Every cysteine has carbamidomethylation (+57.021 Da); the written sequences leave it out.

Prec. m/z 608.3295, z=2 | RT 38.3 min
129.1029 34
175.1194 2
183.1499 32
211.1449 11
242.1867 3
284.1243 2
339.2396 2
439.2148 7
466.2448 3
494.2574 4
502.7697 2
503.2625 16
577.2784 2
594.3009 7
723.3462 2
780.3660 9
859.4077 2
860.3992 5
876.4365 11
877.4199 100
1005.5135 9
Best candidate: PIKPGQ(+0.98)QGFSR (prob. 0.95)
PTMs: deamidation on Q6; Matched intensity: 82%; Backbone bonds with an ion: 7 of 10; Precursor neutral mass: 1214.644 Da; Order taken from the database: P1-I2, G8-S10
Peak assignments:
129.1029 34 ?
175.1194 2 y_1
183.1499 32 a_2
211.1449 11 b_2
242.1867 3 internal IK
284.1243 2 internal PGQ(+0.98)
339.2396 2 b_3
439.2148 7 y_8++
466.2448 3 y_4
494.2574 4 y_9-H2O++
502.7697 2 ?
503.2625 16 y_9++
577.2784 2 y_5-NH3
594.3009 7 y_5
723.3462 2 y_6
780.3660 9 y_7
859.4077 2 y_8-H2O
860.3992 5 y_8-NH3
876.4365 11 ?
877.4199 100 y_8
1005.5135 9 y_9

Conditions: The sample was obtained from Homo sapiens. These are HCD spectra.